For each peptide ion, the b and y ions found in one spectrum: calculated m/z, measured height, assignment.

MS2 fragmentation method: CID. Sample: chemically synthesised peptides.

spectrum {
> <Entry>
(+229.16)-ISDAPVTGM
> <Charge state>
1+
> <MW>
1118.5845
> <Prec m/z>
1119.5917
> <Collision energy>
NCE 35
343.254; 5 = b1
430.286; 6 = b2
504.249; 5 = y5
545.313; 100 = b3
575.286; 2 = y6
616.350; 51 = b4
713.403; 11 = b5
777.345; 2 = y8
812.472; 38 = b6
913.519; 29 = b7
970.541; 18 = b8
}

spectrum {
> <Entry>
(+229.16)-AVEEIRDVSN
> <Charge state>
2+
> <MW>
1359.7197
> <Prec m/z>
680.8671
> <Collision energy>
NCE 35
220.093; 2 = y2
301.207; 13 = b1
400.276; 15 = b2
416.712; 1 = y7++
434.188; 1 = y4
464.277; 14 = b6++
481.233; 3 = y8++
521.790; 64 = b7++
529.318; 25 = b3
530.767; 5 = y9++
571.324; 16 = b8++
590.289; 8 = y5
614.840; 50 = b9++
658.361; 100 = b4
703.373; 49 = y6
771.445; 14 = b5
832.416; 10 = y7
927.546; 1 = b6
961.458; 9 = y8
1042.573; 2 = b7
1060.527; 12 = y9
1141.641; 1 = b8
}

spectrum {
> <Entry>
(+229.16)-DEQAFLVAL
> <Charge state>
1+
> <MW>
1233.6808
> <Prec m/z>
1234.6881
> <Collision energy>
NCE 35
345.197; 1 = b1
474.240; 3 = b2
602.298; 5 = b3
673.335; 11 = b4
820.404; 30 = b5
933.488; 57 = b6
1032.556; 100 = b7
1103.593; 61 = b8
}

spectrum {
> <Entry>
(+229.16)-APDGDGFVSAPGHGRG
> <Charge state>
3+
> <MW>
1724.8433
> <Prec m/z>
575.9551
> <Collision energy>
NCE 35
213.614; 8 = y4++
232.140; 1 = y2
242.125; 1 = y5++
289.162; 7 = y3
290.651; 43 = y6++
301.207; 6 = b1
326.170; 10 = y7++
369.686; 15 = y8++
419.220; 27 = y9++
426.221; 10 = y4
483.242; 23 = y5
492.754; 3 = y10++
513.287; 12 = b3
521.265; 20 = y11++
580.295; 28 = y6
607.289; 8 = y13++
651.332; 28 = y7
685.335; 17 = b5
713.329; 6 = y15++
719.352; 11 = b13++
738.364; 100 = y8
742.357; 80 = b6
747.862; 3 = b14++
837.433; 20 = y9
889.425; 78 = b7
988.494; 13 = b8
1075.526; 2 = b9
1146.563; 10 = b10
}

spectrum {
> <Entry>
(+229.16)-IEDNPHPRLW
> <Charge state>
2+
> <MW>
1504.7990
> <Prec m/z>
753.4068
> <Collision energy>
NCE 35
343.254; 6 = b1
460.248; 1 = y7++
468.243; 1 = b6++
472.297; 8 = b2
474.282; 2 = y3
516.769; 2 = b7++
571.335; 17 = y4
582.283; 1 = y9++
587.324; 100 = b3
594.820; 11 = b8++
651.362; 9 = b9++
701.367; 16 = b4
708.394; 6 = y5
798.419; 2 = b5
805.447; 12 = y6
919.490; 78 = y7
935.478; 17 = b6
1034.517; 6 = y8
1163.559; 7 = y9
}

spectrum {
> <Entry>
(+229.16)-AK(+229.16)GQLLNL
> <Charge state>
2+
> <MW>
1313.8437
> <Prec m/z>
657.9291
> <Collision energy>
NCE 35
301.207; 1 = b1
422.276; 11 = b4++
478.818; 22 = b5++
535.360; 34 = b6++
592.382; 100 = b7++
600.372; 1 = y5
843.545; 3 = b4
956.629; 3 = b5
1014.651; 2 = y7
1069.713; 4 = b6
}

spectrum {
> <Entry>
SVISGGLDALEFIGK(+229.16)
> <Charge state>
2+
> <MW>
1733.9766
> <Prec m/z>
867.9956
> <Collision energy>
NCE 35
300.192; 4 = b3
376.276; 50 = y1
387.224; 3 = b4
433.297; 100 = y2
444.245; 3 = b5
501.267; 12 = b6
546.381; 29 = y3
561.324; 3 = y8++
614.351; 14 = b7
617.866; 10 = y9++
646.377; 2 = y10++
674.887; 5 = y11++
693.450; 51 = y4
718.403; 19 = y12++
729.378; 12 = b8
774.945; 31 = y13++
800.415; 26 = b9
822.492; 57 = y5
824.480; 23 = y14++
913.499; 16 = b10
935.576; 31 = y6
1006.613; 15 = y7
1042.542; 33 = b11
1121.640; 37 = y8
1189.610; 19 = b12
1234.724; 5 = y9
1291.746; 9 = y10
1302.694; 41 = b13
1348.767; 8 = y11
1359.715; 32 = b14
1435.799; 5 = y12
}